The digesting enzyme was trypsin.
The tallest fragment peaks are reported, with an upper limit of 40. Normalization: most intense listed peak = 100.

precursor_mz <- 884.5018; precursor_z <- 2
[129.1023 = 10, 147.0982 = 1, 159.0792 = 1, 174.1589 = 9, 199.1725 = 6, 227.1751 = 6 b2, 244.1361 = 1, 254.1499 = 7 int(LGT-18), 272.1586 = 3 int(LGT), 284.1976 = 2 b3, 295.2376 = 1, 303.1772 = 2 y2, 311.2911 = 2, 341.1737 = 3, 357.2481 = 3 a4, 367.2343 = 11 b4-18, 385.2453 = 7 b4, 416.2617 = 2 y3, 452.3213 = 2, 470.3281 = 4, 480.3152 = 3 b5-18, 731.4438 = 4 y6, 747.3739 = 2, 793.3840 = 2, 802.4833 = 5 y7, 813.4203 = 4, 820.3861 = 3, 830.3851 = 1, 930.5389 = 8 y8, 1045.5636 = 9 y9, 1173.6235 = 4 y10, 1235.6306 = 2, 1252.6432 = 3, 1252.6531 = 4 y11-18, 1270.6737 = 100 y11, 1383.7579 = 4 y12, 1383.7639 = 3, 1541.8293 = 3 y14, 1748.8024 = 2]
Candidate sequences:
1. LLGTLPQDQATTLLQR, 99%
Backbone bonds with an ion: 11 of 15
Measured neutral mass: 1766.989 Da